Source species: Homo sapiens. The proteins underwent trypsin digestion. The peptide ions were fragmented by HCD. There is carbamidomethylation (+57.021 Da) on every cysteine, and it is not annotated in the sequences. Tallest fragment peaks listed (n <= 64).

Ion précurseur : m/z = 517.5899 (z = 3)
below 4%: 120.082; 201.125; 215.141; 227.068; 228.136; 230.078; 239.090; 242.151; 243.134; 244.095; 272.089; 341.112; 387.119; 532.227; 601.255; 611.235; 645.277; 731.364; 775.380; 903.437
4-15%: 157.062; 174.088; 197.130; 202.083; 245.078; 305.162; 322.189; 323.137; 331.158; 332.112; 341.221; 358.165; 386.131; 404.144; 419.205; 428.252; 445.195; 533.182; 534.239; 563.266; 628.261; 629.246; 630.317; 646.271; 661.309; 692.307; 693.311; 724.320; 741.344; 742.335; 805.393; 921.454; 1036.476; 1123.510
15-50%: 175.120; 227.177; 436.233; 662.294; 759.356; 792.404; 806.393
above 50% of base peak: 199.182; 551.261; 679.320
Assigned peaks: 175.120 = y1; 322.189 = y2; 436.233 = y3; 551.261 = y4; 679.320 = y5; 792.404 = y6; 921.454 = y7; 1036.476 = y8; 1123.510 = y9; 227.177 = b2; 341.221 = b3; 428.252 = b4; 630.317 = b6; 759.356 = b7; 305.162 = y2-NH3; 419.205 = y3-NH3; 534.239 = y4-NH3; 661.309 = y5-H2O; 662.294 = y5-NH3; 331.158 = y5-H2O(2+); 775.380 = y6-NH3; 903.437 = y7-H2O; 741.344 = b7-H2O; 742.335 = b7-NH3; 199.182 = a2; 731.364 = a7; 174.088 = NS-CO internal; 202.083 = NS internal; 215.141 = EL-CO internal; 227.068 = DE-H2O internal; 228.136 = IN internal; 230.078 = DN internal; 242.151 = LQ internal; 243.134 = EL internal; 244.095 = QD internal; 245.078 = DE internal; 332.112 = SDE internal; 358.165 = DEL internal; 404.144 = NSSD internal; 445.195 = SDEL internal; 120.082 = immonium F
Sequence: LINSSDELQDNFR
Confidence in the match: 0.99
PTMs: none
Calculated mass: 1549.7372 Da
Organism: Homo sapiens
Order not shown by the fragments: none